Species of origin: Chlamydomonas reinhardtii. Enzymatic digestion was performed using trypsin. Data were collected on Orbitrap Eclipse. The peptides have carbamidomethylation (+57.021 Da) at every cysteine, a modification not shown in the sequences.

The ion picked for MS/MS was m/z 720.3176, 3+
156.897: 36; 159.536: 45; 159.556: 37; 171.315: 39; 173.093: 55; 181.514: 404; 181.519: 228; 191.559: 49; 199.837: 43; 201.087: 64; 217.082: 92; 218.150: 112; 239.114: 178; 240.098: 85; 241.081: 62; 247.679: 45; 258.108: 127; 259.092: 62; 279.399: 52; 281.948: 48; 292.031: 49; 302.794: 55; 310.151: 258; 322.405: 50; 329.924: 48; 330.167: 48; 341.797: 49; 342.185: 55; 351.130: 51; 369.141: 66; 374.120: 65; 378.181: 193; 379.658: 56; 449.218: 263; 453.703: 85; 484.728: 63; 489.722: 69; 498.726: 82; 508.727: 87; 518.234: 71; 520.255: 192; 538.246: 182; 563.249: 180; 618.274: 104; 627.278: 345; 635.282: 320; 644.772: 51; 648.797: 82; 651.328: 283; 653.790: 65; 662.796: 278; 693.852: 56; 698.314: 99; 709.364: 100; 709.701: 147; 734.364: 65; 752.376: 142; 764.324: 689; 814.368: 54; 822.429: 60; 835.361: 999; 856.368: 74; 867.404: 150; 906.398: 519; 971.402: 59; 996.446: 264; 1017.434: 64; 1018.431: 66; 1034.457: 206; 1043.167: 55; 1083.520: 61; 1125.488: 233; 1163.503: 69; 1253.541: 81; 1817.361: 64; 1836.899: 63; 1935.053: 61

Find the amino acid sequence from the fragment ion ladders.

The precursor at m/z 720.3176 with charge 3+ has a neutral mass of 2157.931 Da.

The y series is read from the C-terminus and starts from water plus a proton (19.018):
y2 218.150: +199.132 = perhaps A + K (order unknown)
y3 378.181: +160.031 = C(+57.02)
y4 449.218: +71.037 = A
y5 520.255: +71.037 = A
y6 635.282: +115.027 = D
y7 764.324: +129.042 = E
y8 835.361: +71.037 = A
y9 906.398: +71.037 = A
y10 1034.457: +128.059 = Q
y11 1163.503: +129.046 = E
From the final y ion to the full peptide (MH+): 995.44 = a gap of unknown composition

In the b series, reading runs from the N-terminus and begins at a proton (1.007):
b2 239.114: +238.107 = perhaps H + T (order unknown)
b3 310.151: +71.037 = A
b5 538.246: +228.095 = perhaps D + L/I, or E + V, or M + P, or N + N (order unknown)
b6 651.328: +113.082 = L/I
b7 752.376: +101.048 = T
b8 867.404: +115.028 = D
b9 996.446: +129.042 = E
b10 1125.488: +129.042 = E
b11 1253.541: +128.053 = Q

That gives [238.107]A[228.095]LTDEEQAAEDAAC[199.132]; these steps do not settle the rest. Leu and Ile weigh the same, so both are written L.

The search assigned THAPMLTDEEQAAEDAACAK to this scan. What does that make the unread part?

Gap 238.107 -> TH (238.107)
Gap 228.095 -> PM (228.093)
Gap 199.132 -> AK (199.132)
The peptide's calculated mass is 2157.931 Da.

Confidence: secure
Annotation: 218.150 (y(2)); 378.181 (y(3)); 449.218 (y(4)); 520.255 (y(5)); 635.282 (y(6)); 764.324 (y(7)); 835.361 (y(8)); 906.398 (y(9)); 453.703 (y(9)^2); 1034.457 (y(10)); 1163.503 (y(11)); 239.114 (b(2)); 310.151 (b(3)); 538.246 (b(5)); 651.328 (b(6)); 752.376 (b(7)); 867.404 (b(8)); 996.446 (b(9)); 498.726 (b(9)^2); 1125.488 (b(10)); 563.249 (b(10)^2); 1253.541 (b(11)); 627.278 (b(11)^2); 662.796 (b(12)^2); 698.314 (b(13)^2); 971.402 (b(18)^2); 1017.434 (y(10)-NH3); 508.727 (y(10)-H2O^2); 734.364 (b(7)-H2O); 489.722 (b(9)-H2O^2); 618.274 (b(11)-H2O^2); 653.790 (b(12)-H2O^2); 173.093 (AE-CO internal); 201.087 (AE internal); 217.082 (TD internal); 240.098 (EQ-H2O internal); 241.081 (EE-H2O internal); 258.108 (EQ internal); 259.092 (EE internal); 330.167 (LTD internal); 342.185 (PML internal); 374.120 (DEE internal); 1018.431 (y(10)-NH3 M+1)